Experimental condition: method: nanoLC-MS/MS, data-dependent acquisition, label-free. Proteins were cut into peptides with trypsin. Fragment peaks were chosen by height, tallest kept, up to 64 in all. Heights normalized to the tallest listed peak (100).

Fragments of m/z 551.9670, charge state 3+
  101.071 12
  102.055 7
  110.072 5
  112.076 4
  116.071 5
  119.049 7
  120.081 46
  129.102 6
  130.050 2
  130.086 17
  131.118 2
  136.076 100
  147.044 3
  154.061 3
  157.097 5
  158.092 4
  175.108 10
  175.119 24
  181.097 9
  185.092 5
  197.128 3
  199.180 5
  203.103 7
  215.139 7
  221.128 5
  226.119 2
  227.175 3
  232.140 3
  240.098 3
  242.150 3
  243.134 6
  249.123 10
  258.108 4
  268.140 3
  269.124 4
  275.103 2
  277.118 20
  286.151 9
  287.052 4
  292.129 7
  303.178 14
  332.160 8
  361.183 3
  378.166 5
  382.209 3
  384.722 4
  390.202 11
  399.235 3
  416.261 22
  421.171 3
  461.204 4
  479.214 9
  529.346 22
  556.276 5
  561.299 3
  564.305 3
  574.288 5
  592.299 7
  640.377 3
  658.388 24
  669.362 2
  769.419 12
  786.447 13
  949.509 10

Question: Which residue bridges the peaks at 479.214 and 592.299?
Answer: Gap 113.085: leucine or isoleucine (L/I), residue mass 113.084.

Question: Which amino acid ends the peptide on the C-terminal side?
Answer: Arginine (R).

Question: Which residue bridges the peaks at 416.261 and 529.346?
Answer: The gap equals 113.085 and corresponds to leucine or isoleucine (L/I), which has a residue mass of 113.084.

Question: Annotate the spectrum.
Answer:
y1 175.119
y2 303.178
y3 416.261
y4 529.346
y5 658.388
y6 786.447
y7 949.509
b2 203.103
b4 479.214
b5 592.299
y1-NH3 158.092
y2-NH3 286.151
y3-NH3 399.235
y5-H2O 640.377
y6-NH3 769.419
y6-H2O^2 384.722
b2-H2O 185.092
b3-H2O 332.160
b4-H2O 461.204
b5-H2O 574.288
a2 175.108
a5 564.305
internal LI-CO 199.180
internal EL-CO 215.139
internal TF-CO 221.128
internal LI 227.175
internal QE-H2O 240.098
internal LQ 242.150
internal EL 243.134
internal TF 249.123
internal QE 258.108
internal FE 277.118
internal YQ 292.129
internal TFE 378.166
internal FEL 390.202
internal YQE 421.171
Imm-Q 101.071
Imm-E 102.055
Imm-F 120.081
Imm-Y 136.076

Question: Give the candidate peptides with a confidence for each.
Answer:
  TTFELIYQELLQR - very high